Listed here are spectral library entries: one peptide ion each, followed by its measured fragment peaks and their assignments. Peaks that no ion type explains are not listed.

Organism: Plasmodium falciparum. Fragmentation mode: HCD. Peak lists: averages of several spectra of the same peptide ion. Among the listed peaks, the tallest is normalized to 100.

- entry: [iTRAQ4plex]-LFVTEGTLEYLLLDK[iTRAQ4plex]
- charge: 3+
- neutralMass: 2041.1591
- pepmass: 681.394
136.08 = 71 immonium Y
145.11 = 11 tag ion
187.14 = 2 int(TL-CO)
199.18 = 7 int(LL-CO)
201.12 = 3 int(VT)
215.14 = 4 int(TL)
227.18 = 4 int(LL)
229.12 = 3 int(LD)
230.20 = 3 a1
243.13 = 12 int(LE)
249.16 = 8 int(YL-CO)
258.19 = 6 b1
265.12 = 5 int(EY-CO)
277.16 = 6 int(YL)
291.22 = 100 y1
293.11 = 4 int(EY)
388.23 = 2 y2-H2O
405.26 = 13 b2
406.20 = 3 int(LEY)
406.24 = 47 y2
476.34 = 7 a3
504.33 = 28 b3
519.33 = 57 y3
587.37 = 14 b4-H2O
605.38 = 10 b4
632.41 = 45 y4
716.41 = 7 b5-H2O
734.42 = 15 b5
745.50 = 14 y5
791.45 = 17 b6
864.50 = 4 a7
874.48 = 32 b7-H2O
892.49 = 24 b7
908.56 = 8 y6
987.57 = 9 b8-H2O
1005.58 = 5 b8
1037.60 = 3 y7
1116.61 = 2 b9-H2O
1134.62 = 23 b9
1297.68 = 4 b10
Probability: 0.99

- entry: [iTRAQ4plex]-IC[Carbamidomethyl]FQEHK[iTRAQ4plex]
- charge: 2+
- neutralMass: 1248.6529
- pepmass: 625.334
110.07 = 11 immonium H
145.11 = 24 tag ion
258.19 = 9 b1
274.19 = 6 y1-NH3
291.21 = 94 y1
410.26 = 20 y2-H2O
418.22 = 11 b2
428.27 = 100 y2
488.23 = 5 y6-NH3++
496.74 = 8 y6++
537.30 = 12 a3
539.31 = 24 y3-H2O
557.32 = 28 y3
565.29 = 14 b3
616.33 = 32 precursor-H2O++
667.36 = 9 y4-H2O
668.35 = 19 y4-NH3
685.38 = 16 y4
693.35 = 31 b4
822.39 = 41 b5
832.44 = 32 y5
931.46 = 6 a6
959.45 = 11 b6
975.45 = 7 y6-NH3
992.47 = 42 y6
Probability: 0.99